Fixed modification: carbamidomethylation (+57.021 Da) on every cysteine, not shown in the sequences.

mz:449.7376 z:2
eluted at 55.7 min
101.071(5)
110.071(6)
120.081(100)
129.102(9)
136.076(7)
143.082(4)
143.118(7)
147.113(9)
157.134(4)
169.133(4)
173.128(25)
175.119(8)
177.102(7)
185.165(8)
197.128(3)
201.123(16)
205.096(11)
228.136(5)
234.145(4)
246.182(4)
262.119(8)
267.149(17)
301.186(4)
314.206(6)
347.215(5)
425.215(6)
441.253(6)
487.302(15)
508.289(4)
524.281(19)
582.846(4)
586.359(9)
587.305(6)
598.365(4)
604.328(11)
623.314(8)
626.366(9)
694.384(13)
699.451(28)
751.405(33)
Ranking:
1. FGGIVYSR (90%)
Mods: none
Precursor error: -11.3 ppm
Residues the ladder does not order: Y6-S7
Peak annotations: {"immonium F": 120.081, "immonium Y": 136.076, "y1": 175.119, "a2": 177.102, "b2": 205.096, "b3": 262.119, "y3": 425.215, "y4": 524.281, "y6": 694.384, "y7": 751.405}

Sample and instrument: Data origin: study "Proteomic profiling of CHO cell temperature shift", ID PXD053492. Species: Cricetulus griseus. Sample details: strain: CHO-K1 (monoclonal antibody producing); material: cells; medium: SFM-II; treatment: 37 °C (no shift). Digest: trypsin. Fragmentation by HCD; spectra measured on Orbitrap Eclipse.